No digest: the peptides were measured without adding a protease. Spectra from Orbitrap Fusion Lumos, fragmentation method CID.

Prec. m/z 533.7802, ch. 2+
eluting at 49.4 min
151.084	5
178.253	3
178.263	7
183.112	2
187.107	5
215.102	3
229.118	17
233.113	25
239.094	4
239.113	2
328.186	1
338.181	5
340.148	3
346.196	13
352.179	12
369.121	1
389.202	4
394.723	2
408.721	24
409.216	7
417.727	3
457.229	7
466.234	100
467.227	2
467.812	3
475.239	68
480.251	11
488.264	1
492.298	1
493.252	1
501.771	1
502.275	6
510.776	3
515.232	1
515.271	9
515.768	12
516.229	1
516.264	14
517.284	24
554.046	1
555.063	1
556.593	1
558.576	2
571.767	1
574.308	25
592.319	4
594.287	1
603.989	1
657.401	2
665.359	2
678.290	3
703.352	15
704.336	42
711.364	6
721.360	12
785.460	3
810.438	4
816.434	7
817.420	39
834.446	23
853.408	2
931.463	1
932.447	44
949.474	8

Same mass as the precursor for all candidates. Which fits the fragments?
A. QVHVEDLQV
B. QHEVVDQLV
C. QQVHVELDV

The answer is C. Count of matched b and y ions: 2 for A, 2 for B and 12 for C.

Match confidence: secure, 99%
Ions assigned: 215.102 y2-H2O, 229.118 internal-VE, 233.113 y2, 239.113 b2-H2O, 328.186 y3-H2O, 338.181 b3-H2O, 346.196 y3, 352.179 b6-H2O++, 408.721 b7-H2O++, 409.216 b7-NH3++, 417.727 b7++, 457.229 y4-H2O, 466.234 b8-H2O++, 475.239 y4, 493.252 b4, 574.308 y5, 592.319 b5, 703.352 b6-H2O, 704.336 b6-NH3, 711.364 y6, 721.360 b6, 810.438 y7, 816.434 b7-H2O, 817.420 b7-NH3, 834.446 b7, 931.463 b8-H2O, 932.447 b8-NH3, 949.474 b8